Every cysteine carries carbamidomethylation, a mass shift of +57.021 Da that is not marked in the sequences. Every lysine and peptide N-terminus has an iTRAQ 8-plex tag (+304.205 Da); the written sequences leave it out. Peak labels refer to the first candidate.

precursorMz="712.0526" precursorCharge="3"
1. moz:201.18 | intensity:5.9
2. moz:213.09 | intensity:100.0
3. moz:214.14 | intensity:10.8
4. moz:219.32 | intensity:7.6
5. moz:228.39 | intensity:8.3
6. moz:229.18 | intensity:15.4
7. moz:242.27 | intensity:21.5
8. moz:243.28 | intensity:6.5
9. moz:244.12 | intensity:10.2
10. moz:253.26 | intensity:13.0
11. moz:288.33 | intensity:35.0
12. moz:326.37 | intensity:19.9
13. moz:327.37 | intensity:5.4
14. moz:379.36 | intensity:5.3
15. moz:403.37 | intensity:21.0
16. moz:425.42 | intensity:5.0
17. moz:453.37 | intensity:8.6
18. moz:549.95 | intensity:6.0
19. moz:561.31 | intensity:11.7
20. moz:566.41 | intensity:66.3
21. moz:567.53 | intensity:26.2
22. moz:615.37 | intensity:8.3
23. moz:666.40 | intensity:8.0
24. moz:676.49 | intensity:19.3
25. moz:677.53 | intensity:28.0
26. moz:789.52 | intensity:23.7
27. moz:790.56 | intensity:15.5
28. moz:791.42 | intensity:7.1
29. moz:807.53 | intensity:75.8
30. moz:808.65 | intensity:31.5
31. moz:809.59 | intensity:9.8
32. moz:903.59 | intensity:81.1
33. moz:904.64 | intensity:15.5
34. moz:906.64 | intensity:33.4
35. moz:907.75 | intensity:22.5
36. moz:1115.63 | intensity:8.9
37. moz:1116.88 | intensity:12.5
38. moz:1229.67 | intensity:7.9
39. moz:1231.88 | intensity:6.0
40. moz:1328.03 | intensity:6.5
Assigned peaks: 288.33 -> y(2) +IR | 403.37 -> y(3) +D | 566.41 -> y(4) +Y | 807.53 -> y(6) +LQ | 906.64 -> y(7) +V | 1231.88 -> y(10) +PDL | 561.31 -> b(2) +QQ | 676.49 -> b(3) +D | 789.52 -> b(4) +L | 903.59 -> b(5) +N | 1115.63 -> b(7) +PD | 567.53 -> y(4) isotope | 808.65 -> y(6) isotope | 904.64 -> b(5) isotope | 907.75 -> y(7) isotope
Best candidate: QQDLNPDLVLQYDIR, very high, 99%
Molecular formula: C87[13C]7H152N25[15N]O30 | Calculated mass: 2133.1373 Da | Explained intensity: 58% | Cleavages seen: 10 of 14 | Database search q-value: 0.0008 | Neutral mass: 2133.136 Da | Residues the ladder does not order: Q1-Q2, P6-D7, L10-Q11, I14-R15

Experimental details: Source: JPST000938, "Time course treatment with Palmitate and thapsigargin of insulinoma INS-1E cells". Species of origin: Rattus rattus. Sample details: material: INS-1E insulinoma cells; strain: INS-1E. Protease: trypsin. The measurements used LTQ Orbitrap Velos as the mass spectrometer and CID for fragmentation. Expect fragment mass errors of up to 0.5 m/z.